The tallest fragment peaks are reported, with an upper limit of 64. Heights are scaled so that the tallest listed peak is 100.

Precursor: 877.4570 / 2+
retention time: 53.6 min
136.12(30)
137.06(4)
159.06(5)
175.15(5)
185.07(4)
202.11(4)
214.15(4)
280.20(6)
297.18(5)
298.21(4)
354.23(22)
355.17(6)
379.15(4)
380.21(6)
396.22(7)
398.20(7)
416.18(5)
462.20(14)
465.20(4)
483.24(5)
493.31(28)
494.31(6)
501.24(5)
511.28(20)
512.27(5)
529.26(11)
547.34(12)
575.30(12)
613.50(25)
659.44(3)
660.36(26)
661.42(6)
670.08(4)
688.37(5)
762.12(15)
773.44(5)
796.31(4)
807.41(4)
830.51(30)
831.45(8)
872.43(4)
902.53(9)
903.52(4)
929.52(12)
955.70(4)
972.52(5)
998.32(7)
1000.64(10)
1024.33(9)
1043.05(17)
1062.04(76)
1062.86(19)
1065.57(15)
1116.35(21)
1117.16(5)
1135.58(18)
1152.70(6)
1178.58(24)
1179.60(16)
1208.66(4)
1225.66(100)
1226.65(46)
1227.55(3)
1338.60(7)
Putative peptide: SGSPSLPQAVGLPSEATR (99%)
Modifications: none
Calculated mass: 1752.9006 Da
Error: -0.7 ppm
Intensity explained: 43%
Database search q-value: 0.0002
Source protein: RAD51-associated protein 1 (Rad51ap1, Q8C551)
Taxon: Mus musculus
Observed mass: 1752.899 Da
Fragment annotation:
136.12(30) <?>
137.06(4) <?>
159.06(5) <?>
175.15(5) <y1+>
185.07(4) <?>
202.11(4) <?>
214.15(4) <b3-H2O+>
280.20(6) <?>
297.18(5) <?>
298.21(4) <?>
354.23(22) <?>
355.17(6) <?>
379.15(4) <?>
380.21(6) <?>
396.22(7) <?>
398.20(7) <b5-H2O+>
416.18(5) <b5+>
462.20(14) <?>
465.20(4) <y9++>
483.24(5) <?>
493.31(28) <?>
494.31(6) <?>
501.24(5) <a6+>
511.28(20) <b6-H2O+>
512.27(5) <?>
529.26(11) <b6+>
547.34(12) <?>
575.30(12) <?>
613.50(25) <y12++>
659.44(3) <?>
660.36(26) <y6+>
661.42(6) <y6+ M+1>
670.08(4) <y13++>
688.37(5) <?>
762.12(15) <y15++>
773.44(5) <y7+>
796.31(4) <?>
807.41(4) <b9-H2O+>
830.51(30) <y8+>
831.45(8) <y8+ M+1>
872.43(4) <?>
902.53(9) <?>
903.52(4) <?>
929.52(12) <y9+>
955.70(4) <?>
972.52(5) <?>
998.32(7) <?>
1000.64(10) <y10+>
1024.33(9) <?>
1043.05(17) <?>
1062.04(76) <?>
1062.86(19) <?>
1065.57(15) <?>
1116.35(21) <?>
1117.16(5) <?>
1135.58(18) <?>
1152.70(6) <?>
1178.58(24) <?>
1179.60(16) <?>
1208.66(4) <y12-NH3+>
1225.66(100) <y12+>
1226.65(46) <y12+ M+1>
1227.55(3) <?>
1338.60(7) <?>

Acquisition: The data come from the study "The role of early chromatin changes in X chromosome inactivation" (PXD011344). organism=Mus musculus. The sample: strain: TX1072 female embryonic stem cell line or derived clone; material: embryonic stem cell nuclear extract; extract: anti-FLAG immunoprecipitation, on-bead digest. The peptides result from digestion with trypsin. Instrument and fragmentation method: Orbitrap Fusion, HCD. The fragment scans are low resolution (about ±0.5 m/z).